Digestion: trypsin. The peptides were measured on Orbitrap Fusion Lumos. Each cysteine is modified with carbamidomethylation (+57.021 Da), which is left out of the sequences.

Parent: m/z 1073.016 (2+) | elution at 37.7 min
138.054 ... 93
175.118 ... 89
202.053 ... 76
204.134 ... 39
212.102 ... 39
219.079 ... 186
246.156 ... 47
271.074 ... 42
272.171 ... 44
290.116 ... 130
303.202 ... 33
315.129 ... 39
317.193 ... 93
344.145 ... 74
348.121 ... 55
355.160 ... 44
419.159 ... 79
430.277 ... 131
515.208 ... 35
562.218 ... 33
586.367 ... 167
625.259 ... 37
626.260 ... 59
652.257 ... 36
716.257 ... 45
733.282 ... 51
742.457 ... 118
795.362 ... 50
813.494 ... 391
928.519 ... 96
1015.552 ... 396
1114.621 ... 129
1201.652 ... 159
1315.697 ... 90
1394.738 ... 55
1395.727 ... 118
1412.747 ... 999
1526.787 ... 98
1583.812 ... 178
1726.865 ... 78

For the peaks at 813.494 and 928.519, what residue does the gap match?
The gap comes to 115.025. The residue that fits is aspartate (D), residue mass 115.027.

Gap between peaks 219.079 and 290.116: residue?
The separation is 71.037, consistent with alanine (A) at residue mass 71.037.

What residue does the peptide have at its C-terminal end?
Arginine, written R.

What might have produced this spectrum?
1) AM[Oxidation]AEE[Methyl]GNPNSVSDAGVGVLAAR | strong

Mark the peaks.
{"175.118": "y_1", "246.156": "y_2", "317.193": "y_3", "430.277": "y_4", "586.367": "y_6", "742.457": "y_8", "813.494": "y_9", "928.519": "y_10", "1015.552": "y_11", "1114.621": "y_12", "1201.652": "y_13", "1315.697": "y_14", "1412.747": "y_15", "1526.787": "y_16", "1583.812": "y_17", "1726.865": "y_18", "219.079": "b_2", "290.116": "b_3", "419.159": "b_4", "562.218": "b_5", "733.282": "b_7", "1394.738": "y_15-H2O", "1395.727": "y_15-NH3", "355.160": "b_4-CH4SO", "716.257": "b_7-NH3", "212.102": "internal-NP", "315.129": "internal-E[Methyl]GN", "344.145": "internal-AEE[Methyl]", "348.121": "internal-M[Oxidation]AE"}

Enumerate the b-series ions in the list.
b2, b3, b4, b5 and b7.

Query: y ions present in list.
y1, y2, y3, y4, y6, y8, y9, y10, y11, y12, y13, y14, y15, y16, y17 and y18.

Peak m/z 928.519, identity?
What appears at m/z 928.519 is y_10, namely the last 10 residues (DAGVGVLAAR), charge 1+.

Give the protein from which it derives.
Formimidoyltransferase-cyclodeaminase (PI172_0874, A0AAD1F717), residues 504 to 525 (other genes whose proteins hold it: 2).